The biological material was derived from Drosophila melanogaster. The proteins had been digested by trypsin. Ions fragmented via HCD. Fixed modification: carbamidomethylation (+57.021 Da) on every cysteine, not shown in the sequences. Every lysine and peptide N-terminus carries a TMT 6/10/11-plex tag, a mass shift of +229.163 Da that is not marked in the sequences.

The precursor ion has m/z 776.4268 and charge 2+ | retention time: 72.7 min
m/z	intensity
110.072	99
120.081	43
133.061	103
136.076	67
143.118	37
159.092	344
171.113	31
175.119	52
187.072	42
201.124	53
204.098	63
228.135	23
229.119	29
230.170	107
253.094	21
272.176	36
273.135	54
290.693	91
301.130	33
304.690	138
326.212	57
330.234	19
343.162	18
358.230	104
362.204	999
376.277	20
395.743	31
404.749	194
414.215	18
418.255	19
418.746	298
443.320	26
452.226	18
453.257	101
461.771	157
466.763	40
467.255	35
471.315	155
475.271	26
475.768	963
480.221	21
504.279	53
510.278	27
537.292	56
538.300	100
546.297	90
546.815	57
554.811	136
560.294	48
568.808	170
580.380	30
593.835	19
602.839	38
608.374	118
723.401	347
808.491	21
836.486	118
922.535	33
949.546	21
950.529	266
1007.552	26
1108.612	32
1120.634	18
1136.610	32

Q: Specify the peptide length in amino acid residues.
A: Residue count: 11.

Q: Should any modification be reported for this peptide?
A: No.

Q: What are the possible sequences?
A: QLHDINWIVAN (confidence 99%)

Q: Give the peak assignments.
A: 110.072 = H immonium, 133.061 = y1, 143.118 = internal-VA-CO, 159.092 = W immonium, 171.113 = internal-VA, 187.072 = y2-NH3, 201.124 = internal-DI-CO, 204.098 = y2, 228.135 = internal-IN, 229.119 = internal-DI, 230.170 = cleaved tag, 253.094 = internal-HD, 273.135 = internal-NW-CO, 301.130 = internal-NW, 330.234 = a1, 343.162 = internal-DIN, 358.230 = b1, 414.215 = internal-INW, 418.746 = b5(2+), 443.320 = a2, 466.763 = b6-H2O(2+), 467.255 = b6-NH3(2+), 471.315 = b2, 475.768 = b6(2+), 480.221 = internal-HDIN, 560.294 = b7-NH3(2+), 568.808 = b7(2+), 580.380 = a3, 608.374 = b3, 723.401 = b4, 808.491 = a5, 836.486 = b5, 922.535 = a6, 950.529 = b6, 1108.612 = a7, 1136.610 = b7

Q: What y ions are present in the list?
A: y1 and y2.

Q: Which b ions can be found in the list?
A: b1, b2, b3, b4, b5, b6 and b7.